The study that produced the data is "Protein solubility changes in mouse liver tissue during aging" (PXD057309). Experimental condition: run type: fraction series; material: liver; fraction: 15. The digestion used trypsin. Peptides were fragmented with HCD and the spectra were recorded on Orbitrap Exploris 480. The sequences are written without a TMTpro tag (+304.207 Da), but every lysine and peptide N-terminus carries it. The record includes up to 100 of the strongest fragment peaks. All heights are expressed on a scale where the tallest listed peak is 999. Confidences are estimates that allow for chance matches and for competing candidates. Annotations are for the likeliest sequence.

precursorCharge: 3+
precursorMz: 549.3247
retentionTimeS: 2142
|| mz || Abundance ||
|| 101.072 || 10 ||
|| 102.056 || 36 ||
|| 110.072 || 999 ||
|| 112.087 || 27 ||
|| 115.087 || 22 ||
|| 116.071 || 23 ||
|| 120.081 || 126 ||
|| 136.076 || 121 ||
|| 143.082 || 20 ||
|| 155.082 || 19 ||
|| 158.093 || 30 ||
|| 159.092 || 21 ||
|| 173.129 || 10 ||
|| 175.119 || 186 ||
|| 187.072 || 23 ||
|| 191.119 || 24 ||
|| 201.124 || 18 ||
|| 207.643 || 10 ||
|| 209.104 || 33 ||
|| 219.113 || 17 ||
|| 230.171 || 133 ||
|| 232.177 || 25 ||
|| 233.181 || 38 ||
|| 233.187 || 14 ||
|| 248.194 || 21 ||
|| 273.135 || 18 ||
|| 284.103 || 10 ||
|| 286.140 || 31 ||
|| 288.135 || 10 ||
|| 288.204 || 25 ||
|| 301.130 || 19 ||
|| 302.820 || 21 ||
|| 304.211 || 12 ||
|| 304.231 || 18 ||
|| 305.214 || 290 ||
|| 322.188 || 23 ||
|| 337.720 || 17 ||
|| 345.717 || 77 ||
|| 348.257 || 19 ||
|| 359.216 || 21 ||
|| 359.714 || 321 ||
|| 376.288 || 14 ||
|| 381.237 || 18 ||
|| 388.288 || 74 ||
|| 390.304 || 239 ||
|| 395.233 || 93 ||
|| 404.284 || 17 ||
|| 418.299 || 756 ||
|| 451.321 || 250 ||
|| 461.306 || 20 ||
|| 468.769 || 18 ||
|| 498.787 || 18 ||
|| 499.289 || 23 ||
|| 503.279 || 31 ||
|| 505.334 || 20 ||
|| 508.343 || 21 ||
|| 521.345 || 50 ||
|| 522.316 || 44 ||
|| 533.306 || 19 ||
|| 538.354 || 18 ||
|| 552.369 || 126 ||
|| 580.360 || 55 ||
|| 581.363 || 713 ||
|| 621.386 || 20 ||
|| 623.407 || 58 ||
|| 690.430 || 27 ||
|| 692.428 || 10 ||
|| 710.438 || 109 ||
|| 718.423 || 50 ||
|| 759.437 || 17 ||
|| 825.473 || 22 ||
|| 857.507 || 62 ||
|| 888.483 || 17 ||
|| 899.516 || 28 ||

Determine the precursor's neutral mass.
M = (m/z − 1.00728) × 3 = 1644.952 Da.

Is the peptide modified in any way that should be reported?
No, none.

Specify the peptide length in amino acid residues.
Its length is 9 residues.

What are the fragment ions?
451.321  y(1)
552.369  y(2)
623.407  y(3)
710.438  y(4)
857.507  y(5)
533.306  y(7)^2+
418.299  b(1)
581.363  b(2)
718.423  b(3)
359.714  b(3)^2+
395.233  b(4)^2+
468.769  b(5)^2+
692.428  y(4)-H2O
503.279  b(6)-H2O^2+
390.304  a(1)
690.430  a(3)
191.119  internal-AF-CO
209.104  internal-HA
219.113  internal-AF
273.135  internal-YH-CO
301.130  internal-YH
110.072  imm H
120.081  imm F
136.076  imm Y
305.214  whole tag

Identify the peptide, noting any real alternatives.
- LYHAFSATK 99%

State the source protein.
Plasma protease C1 inhibitor (Serping1, P97290), residues 158 to 166.

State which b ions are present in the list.
b1, b2, b3, b4 and b5.

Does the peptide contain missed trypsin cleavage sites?
No missed sites.

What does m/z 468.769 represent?
You are looking at b(5)^2+ at m/z 468.769, which corresponds to the first 5 residues (LYHAF), charge 2+.